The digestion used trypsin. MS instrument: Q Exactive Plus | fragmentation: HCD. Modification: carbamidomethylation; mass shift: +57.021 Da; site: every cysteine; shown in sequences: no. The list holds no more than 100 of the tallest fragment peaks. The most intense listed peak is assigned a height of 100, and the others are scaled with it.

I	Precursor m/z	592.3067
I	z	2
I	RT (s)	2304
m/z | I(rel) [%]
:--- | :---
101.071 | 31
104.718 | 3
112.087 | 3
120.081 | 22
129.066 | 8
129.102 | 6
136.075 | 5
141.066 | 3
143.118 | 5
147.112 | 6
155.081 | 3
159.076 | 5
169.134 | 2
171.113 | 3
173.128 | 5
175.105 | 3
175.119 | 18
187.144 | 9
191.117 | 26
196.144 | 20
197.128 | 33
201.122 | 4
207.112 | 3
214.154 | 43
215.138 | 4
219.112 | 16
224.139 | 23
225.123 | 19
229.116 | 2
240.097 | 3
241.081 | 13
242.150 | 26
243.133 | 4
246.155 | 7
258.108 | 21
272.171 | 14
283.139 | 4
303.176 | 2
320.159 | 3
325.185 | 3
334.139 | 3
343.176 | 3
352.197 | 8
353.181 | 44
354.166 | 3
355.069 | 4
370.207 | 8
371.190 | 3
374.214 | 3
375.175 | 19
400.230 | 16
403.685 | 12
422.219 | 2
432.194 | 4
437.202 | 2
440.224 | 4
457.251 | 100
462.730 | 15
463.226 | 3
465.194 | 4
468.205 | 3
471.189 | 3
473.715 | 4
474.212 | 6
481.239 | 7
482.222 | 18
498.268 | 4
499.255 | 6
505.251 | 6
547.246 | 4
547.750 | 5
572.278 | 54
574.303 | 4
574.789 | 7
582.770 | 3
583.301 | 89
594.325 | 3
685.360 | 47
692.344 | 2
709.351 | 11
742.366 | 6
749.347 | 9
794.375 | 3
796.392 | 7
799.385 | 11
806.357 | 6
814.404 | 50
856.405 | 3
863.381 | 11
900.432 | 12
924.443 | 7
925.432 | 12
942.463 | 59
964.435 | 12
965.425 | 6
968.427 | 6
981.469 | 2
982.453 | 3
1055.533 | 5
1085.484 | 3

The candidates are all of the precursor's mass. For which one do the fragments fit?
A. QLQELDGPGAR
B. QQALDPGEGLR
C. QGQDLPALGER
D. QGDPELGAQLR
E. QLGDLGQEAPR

Choose A, QLQELDGPGAR. The b and y ions that match come to 12 for A, 2 for B, 2 for C, 2 for D and 5 for E.

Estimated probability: 0.99
Interpreted peaks:
175.119,y(1)
246.155,y(2)
303.176,y(3)
400.230,y(4)
457.251,y(5)
572.278,y(6)
685.360,y(7)
814.404,y(8)
942.463,y(9)
242.150,b(2)
370.207,b(3)
499.255,b(4)
440.224,y(5)-NH3
796.392,y(8)-H2O
924.443,y(9)-H2O
925.432,y(9)-NH3
462.730,y(9)-H2O++
463.226,y(9)-NH3++
224.139,b(2)-H2O
225.123,b(2)-NH3
352.197,b(3)-H2O
353.181,b(3)-NH3
481.239,b(4)-H2O
482.222,b(4)-NH3
594.325,b(5)-H2O
709.351,b(6)-H2O
101.071,a(1)
214.154,a(2)
583.301,precursor-H2O++
129.066,internal-GA
155.081,internal-GP
201.122,internal-LD-CO
215.138,internal-EL-CO
229.116,internal-LD
240.097,internal-QE-H2O
243.133,internal-EL
258.108,internal-QE
283.139,internal-GPGA
371.190,internal-LQE
112.087,imm. R-NH3